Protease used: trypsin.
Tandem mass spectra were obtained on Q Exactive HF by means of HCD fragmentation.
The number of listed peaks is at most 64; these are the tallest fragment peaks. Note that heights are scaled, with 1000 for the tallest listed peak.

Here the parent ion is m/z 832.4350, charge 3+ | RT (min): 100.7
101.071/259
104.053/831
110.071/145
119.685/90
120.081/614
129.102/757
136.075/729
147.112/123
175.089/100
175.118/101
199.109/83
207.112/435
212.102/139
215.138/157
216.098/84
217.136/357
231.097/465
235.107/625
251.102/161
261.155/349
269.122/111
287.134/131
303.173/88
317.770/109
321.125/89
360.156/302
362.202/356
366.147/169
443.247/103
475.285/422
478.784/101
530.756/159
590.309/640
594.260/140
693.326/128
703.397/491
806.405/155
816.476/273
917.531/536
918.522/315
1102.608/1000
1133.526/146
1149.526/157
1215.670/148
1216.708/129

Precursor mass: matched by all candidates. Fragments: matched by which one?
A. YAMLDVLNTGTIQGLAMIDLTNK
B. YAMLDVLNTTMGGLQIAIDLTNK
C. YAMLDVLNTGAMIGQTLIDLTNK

C; YAMLDVLNTGAMIGQTLIDLTNK.

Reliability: 0.99
Interpreted peaks: 1102.608 = y10, 104.053 = M immonium, 129.102 = y1-H2O, 136.075 = Y immonium, 590.309 = y5, 235.107 = b2, 917.531 = y8, 703.397 = y6, 207.112 = a2, 475.285 = y4, 362.202 = y3, 261.155 = y2, 360.156 = int. MLD, 816.476 = y7, 101.071 = Q immonium, 366.147 = b3, 215.138 = int. TL, 806.405 = b7, 594.260 = b5, 287.134 = int. GQT, 693.326 = b6, 147.112 = y1, 269.122 = int. GQT-H2O, 443.247 = int. TLID, 216.098 = int. NT